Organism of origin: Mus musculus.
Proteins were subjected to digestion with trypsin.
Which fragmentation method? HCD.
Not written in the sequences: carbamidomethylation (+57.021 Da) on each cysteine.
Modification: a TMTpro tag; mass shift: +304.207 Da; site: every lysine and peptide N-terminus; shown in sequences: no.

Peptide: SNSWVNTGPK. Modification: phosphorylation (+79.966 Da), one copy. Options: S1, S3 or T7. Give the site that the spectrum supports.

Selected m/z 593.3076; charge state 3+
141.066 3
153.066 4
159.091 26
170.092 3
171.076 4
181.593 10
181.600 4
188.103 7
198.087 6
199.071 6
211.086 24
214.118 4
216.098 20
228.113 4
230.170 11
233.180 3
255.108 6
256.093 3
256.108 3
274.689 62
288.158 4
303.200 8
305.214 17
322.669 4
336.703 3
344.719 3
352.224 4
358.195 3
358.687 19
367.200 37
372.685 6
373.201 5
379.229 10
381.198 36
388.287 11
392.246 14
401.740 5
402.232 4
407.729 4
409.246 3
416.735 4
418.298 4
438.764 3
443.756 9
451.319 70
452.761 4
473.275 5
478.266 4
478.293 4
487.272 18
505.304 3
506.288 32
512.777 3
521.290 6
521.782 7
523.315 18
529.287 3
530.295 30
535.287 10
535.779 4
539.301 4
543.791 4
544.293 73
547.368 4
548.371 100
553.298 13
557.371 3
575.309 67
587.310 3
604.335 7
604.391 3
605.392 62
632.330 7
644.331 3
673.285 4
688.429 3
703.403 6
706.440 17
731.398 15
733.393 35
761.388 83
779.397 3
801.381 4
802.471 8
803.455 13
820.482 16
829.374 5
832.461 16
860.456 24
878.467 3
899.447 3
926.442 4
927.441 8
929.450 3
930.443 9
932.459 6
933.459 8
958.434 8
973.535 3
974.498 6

The peptide is SNS[Phospho]WVNTGPK, with the modification on S3. b1 at 392.246 and b2 at 506.288 can be explained by S3 but not by S1. It is S3, and not T7, that fits y4 at 706.440, y5 at 820.482 and b5 at 958.434.

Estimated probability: 0.99
Annotation:
ion	m/z
y1	451.319
y2	548.371
y2 2+	274.689
y3	605.392
y3 2+	303.200
y4	706.440
y5	820.482
b1	392.246
b2	506.288
b3	673.285
b5	958.434
y4-H2O	688.429
y4-H2O 2+	344.719
y5-H2O	802.471
y5-NH3	803.455
y5-H2O 2+	401.740
y5-NH3 2+	402.232
b3-H3PO4	575.309
b4-H3PO4	761.388
b5-H3PO4	860.456
b6-H3PO4	974.498
a2	478.293
a5	930.443
parent-H2O 3+	587.310
int. NT-CO	188.103
int. NT-H2O	198.087
int. VN	214.118
int. NT	216.098
immonium W	159.091
whole tag	305.214